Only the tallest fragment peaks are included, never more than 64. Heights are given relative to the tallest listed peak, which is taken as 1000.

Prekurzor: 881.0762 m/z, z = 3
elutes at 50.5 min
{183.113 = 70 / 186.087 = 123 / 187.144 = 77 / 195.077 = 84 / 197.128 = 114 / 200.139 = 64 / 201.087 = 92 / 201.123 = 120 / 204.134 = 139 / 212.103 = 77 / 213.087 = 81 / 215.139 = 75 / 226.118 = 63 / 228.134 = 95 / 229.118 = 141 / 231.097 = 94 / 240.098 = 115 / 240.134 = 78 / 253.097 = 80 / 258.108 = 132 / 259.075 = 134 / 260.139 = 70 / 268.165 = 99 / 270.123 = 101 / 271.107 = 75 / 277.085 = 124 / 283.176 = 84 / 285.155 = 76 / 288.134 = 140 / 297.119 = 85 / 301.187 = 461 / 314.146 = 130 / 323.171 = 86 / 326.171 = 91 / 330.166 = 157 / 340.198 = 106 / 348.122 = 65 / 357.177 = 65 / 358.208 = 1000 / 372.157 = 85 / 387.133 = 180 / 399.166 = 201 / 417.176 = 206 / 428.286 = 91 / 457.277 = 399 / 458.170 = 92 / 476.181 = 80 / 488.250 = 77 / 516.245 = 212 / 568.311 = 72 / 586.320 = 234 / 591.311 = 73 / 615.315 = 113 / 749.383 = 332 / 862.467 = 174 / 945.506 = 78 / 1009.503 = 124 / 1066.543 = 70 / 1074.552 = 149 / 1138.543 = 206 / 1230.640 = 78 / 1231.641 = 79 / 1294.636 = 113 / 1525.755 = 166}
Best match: WTEVVEQM(ox)AEQGVEM(ox)LYEVGPGK 99%
Calculated mass: 2640.2088 Da
Intensity explained: 76%
Protein's organism: Aliivibrio salmonicida
Neutral mass: 2640.207 Da
Peaks accounted for:
{183.113 = 70 [?] / 186.087 = 123 [int. QG] / 187.144 = 77 [?] / 195.077 = 84 [?] / 197.128 = 114 [?] / 200.139 = 64 [?] / 201.087 = 92 [int. AE] / 201.123 = 120 [int. EV-CO] / 204.134 = 139 [y2+] / 212.103 = 77 [int. GPG] / 213.087 = 81 [int. TE-H2O] / 215.139 = 75 [?] / 226.118 = 63 [?] / 228.134 = 95 [?] / 229.118 = 141 [int. EV] / 231.097 = 94 [int. TE] / 240.098 = 115 [int. EQ-H2O] / 240.134 = 78 [?] / 253.097 = 80 [?] / 258.108 = 132 [int. EQ] / 259.075 = 134 [int. EM(ox)-H2O] / 260.139 = 70 [a2+] / 268.165 = 99 [?] / 270.123 = 101 [b2-H2O+] / 271.107 = 75 [?] / 277.085 = 124 [int. EM(ox)] / 283.176 = 84 [y3-H2O+] / 285.155 = 76 [int. QGV] / 288.134 = 140 [b2+] / 297.119 = 85 [?] / 301.187 = 461 [y3+] / 314.146 = 130 [?] / 323.171 = 86 [?] / 326.171 = 91 [?] / 330.166 = 157 [int. TEV] / 340.198 = 106 [y4-H2O+] / 348.122 = 65 [int. M(ox)AE] / 357.177 = 65 [int. VEQ] / 358.208 = 1000 [y4+] / 372.157 = 85 [?] / 387.133 = 180 [?] / 399.166 = 201 [b3-H2O+] / 417.176 = 206 [b3+] / 428.286 = 91 [?] / 457.277 = 399 [y5+] / 458.170 = 92 [?] / 476.181 = 80 [int. EQM(ox)A] / 488.250 = 77 [a4+] / 516.245 = 212 [b4+] / 568.311 = 72 [y6-H2O+] / 586.320 = 234 [y6+] / 591.311 = 73 [?] / 615.315 = 113 [b5+] / 749.383 = 332 [y7+] / 862.467 = 174 [y8+] / 945.506 = 78 [y9-CH4SO+] / 1009.503 = 124 [y9+] / 1066.543 = 70 [?] / 1074.552 = 149 [y10-CH4SO+] / 1138.543 = 206 [y10+] / 1230.640 = 78 [y12-CH4SO+] / 1231.641 = 79 [y12-CH4SO+ M+1] / 1294.636 = 113 [y12+] / 1525.755 = 166 [?]}

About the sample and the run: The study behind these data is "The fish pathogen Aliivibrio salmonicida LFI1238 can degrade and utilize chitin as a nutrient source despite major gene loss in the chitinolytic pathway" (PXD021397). Material from Aliivibrio salmonicida LFI1238 was analysed. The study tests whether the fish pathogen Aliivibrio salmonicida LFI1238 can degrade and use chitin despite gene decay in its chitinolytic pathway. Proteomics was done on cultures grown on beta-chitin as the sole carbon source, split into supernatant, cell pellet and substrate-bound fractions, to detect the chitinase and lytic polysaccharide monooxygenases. Sample conditions: strain: LFI1238; medium: minimal medium with 1% beta-chitin as sole carbon source; time: mid-exponential phase. The proteins were cleaved with trypsin. Fragmentation by HCD; spectra measured on Q Exactive.